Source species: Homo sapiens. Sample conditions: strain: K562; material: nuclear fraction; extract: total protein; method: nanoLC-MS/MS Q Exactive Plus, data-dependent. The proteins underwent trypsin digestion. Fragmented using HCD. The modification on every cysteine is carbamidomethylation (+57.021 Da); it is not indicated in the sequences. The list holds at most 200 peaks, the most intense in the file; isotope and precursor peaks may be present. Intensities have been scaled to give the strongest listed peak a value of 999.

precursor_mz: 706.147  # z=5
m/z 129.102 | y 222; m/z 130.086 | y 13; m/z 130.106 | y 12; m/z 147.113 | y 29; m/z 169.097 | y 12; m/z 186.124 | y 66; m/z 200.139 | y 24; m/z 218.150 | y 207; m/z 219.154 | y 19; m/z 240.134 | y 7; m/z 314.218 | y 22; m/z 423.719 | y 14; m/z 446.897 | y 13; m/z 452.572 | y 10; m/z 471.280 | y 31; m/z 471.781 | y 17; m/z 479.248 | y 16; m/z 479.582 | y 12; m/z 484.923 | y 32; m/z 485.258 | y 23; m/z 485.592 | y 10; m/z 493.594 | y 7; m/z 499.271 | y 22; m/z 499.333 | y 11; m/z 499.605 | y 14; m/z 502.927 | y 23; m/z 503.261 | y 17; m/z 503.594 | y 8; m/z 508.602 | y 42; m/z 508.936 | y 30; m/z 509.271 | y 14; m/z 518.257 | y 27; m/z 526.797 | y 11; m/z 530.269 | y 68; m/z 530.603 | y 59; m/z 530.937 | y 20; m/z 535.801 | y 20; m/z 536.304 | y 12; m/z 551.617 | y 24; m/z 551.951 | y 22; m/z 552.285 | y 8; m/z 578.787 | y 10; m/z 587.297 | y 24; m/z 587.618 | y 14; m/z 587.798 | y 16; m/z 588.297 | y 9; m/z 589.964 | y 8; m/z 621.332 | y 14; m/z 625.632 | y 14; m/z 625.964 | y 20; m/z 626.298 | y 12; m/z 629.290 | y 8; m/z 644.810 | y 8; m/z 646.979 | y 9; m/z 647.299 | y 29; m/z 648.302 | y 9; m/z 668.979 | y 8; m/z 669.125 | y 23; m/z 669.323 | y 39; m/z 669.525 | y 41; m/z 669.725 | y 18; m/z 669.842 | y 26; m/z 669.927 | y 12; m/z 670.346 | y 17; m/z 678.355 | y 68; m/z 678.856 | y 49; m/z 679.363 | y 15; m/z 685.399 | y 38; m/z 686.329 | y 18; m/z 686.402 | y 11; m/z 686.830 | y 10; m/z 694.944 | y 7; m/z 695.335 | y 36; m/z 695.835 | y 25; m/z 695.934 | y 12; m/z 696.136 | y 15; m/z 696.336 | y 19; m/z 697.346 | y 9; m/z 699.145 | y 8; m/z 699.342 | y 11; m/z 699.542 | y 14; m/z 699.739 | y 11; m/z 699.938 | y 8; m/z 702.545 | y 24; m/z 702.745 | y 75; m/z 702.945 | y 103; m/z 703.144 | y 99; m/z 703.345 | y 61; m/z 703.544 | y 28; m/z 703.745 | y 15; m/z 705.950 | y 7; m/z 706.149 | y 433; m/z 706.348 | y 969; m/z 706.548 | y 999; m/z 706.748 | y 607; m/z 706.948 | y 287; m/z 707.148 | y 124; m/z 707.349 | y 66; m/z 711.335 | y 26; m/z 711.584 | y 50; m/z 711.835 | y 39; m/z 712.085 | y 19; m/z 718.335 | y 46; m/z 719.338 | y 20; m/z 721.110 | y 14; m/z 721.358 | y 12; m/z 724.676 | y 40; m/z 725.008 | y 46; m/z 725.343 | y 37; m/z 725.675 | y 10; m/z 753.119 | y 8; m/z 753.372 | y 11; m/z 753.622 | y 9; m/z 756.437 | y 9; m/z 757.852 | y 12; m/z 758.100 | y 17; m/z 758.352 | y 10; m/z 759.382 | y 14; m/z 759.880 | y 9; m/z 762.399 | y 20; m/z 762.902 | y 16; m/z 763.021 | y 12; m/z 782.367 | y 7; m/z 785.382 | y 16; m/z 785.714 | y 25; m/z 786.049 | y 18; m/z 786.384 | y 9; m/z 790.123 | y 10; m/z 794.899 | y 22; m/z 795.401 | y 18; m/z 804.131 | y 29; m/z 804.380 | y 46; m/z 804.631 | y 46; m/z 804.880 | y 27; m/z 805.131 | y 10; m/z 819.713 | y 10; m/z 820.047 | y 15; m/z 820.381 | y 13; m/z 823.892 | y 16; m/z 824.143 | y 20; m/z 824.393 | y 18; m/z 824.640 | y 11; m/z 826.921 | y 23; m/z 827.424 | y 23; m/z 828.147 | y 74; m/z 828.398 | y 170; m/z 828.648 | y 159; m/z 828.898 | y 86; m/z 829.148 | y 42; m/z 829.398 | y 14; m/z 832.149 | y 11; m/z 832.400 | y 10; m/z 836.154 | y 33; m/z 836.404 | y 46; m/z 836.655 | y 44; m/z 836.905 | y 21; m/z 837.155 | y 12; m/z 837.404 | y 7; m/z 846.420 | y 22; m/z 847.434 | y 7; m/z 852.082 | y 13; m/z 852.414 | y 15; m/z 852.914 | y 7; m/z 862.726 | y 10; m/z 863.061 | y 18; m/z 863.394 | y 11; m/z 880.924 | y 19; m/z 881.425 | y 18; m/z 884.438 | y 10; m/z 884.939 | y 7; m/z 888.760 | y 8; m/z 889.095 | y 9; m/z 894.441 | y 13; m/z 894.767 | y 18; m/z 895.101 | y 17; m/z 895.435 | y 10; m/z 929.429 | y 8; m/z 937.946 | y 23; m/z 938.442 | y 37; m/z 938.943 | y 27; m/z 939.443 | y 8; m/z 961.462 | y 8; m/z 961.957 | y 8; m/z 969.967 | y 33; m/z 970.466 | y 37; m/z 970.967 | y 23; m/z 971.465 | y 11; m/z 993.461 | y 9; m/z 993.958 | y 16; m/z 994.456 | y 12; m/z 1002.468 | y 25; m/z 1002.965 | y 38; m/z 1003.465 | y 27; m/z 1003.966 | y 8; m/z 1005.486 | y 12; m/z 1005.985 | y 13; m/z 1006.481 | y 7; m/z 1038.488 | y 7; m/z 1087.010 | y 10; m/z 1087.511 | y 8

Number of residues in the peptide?
It contains 36 residues.

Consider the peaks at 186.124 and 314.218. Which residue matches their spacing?
Here the gap is 128.094, a match for lysine (K) with its residue mass of 128.095.

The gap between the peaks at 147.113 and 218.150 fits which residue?
The gap equals 71.037 and corresponds to alanine (A), which has a residue mass of 71.037.

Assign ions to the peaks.
129.102  y1-H2O
130.086  y1-NH3
130.106  y1-H2O 13C
147.113  y1
169.097  b2-NH3
186.124  b2
200.139  y2-H2O
218.150  y2
219.154  y2 13C
314.218  b3
423.719  y9 2+
452.572  b14 3+
471.280  b10 2+
471.781  b10 2+ 13C
484.923  b15 3+
485.258  b15 3+ 13C
485.592  b15 3+ 13C2
499.333  b5
508.602  b16 3+
508.936  b16 3+ 13C
509.271  b16 3+ 13C2
518.257  y6
526.797  b11-H2O 2+
530.269  y16 3+
530.603  y16 3+ 13C
530.937  y16 3+ 13C2
535.801  b11 2+
536.304  b11 2+ 13C
551.617  b17 3+
551.951  b17 3+ 13C
552.285  b17 3+ 13C2
578.787  y12-NH3 2+
587.297  y12 2+
587.618  y18 3+
587.798  y12 2+ 13C
588.297  y12 2+ 13C2
621.332  b13 2+
625.632  y19 3+
625.964  y19 3+ 13C
626.298  y19 3+ 13C2
629.290  y7-H2O
644.810  y13 2+
646.979  b20 3+
647.299  y7
648.302  y7 13C
669.125  y34 5+
669.323  y34 5+ 13C
669.525  y34 5+ 13C2
669.725  y34 5+ 13C3
669.842  b14-NH3 2+
670.346  b14-NH3 2+ 13C
678.355  b14 2+
678.856  b14 2+ 13C
679.363  b14 2+ 13C2
685.399  b7
686.329  y14-H2O 2+
686.402  b7 13C
686.830  y14-H2O 2+ 13C
695.335  y14 2+
695.835  y14 2+ 13C
696.336  y14 2+ 13C2
702.545  parent-H2O 5+
702.745  parent-NH3 5+
702.945  parent-NH3 5+ 13C
703.144  parent-NH3 5+ 13C2
703.345  parent-NH3 5+ 13C3
706.149  parent 5+
706.348  parent 5+ 13C
706.548  parent 5+ 13C2
706.748  parent 5+ 13C3
718.335  y8
719.338  y8 13C
724.676  y22 3+
725.008  y22 3+ 13C
725.343  y22 3+ 13C2
725.675  y22 3+ 13C3
756.437  b8
759.382  y15 2+
759.880  y15 2+ 13C
762.399  b16 2+
762.902  b16 2+ 13C
785.382  b24 3+
785.714  b24 3+ 13C
786.049  b24 3+ 13C2
786.384  b24 3+ 13C3
794.899  y16 2+
795.401  y16 2+ 13C
819.713  y25 3+
820.047  y25 3+ 13C
820.381  y25 3+ 13C2
826.921  b17 2+
827.424  b17 2+ 13C
862.726  y26 3+
863.061  y26 3+ 13C
863.394  y26 3+ 13C2
880.924  y18 2+
881.425  y18 2+ 13C
894.441  b27 3+
929.429  y19-NH3 2+
937.946  y19 2+
938.442  y19 2+ 13C
938.943  y19 2+ 13C2
939.443  y19 2+ 13C3
961.462  b20-NH3 2+
961.957  b20-NH3 2+ 13C
969.967  b20 2+
970.466  b20 2+ 13C
970.967  b20 2+ 13C2
971.465  b20 2+ 13C3
993.461  y20-H2O 2+
993.958  y20-NH3 2+
994.456  y20-NH3 2+ 13C
1002.468  y20 2+
1002.965  y20 2+ 13C
1003.465  y20 2+ 13C2
1003.966  y20 2+ 13C3
1005.486  b21 2+
1005.985  b21 2+ 13C
1006.481  b21 2+ 13C2

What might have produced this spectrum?
GKKGKADAGKEGNNPAENGDAKTDQAQKAEGAGDAK (prob. 0.99)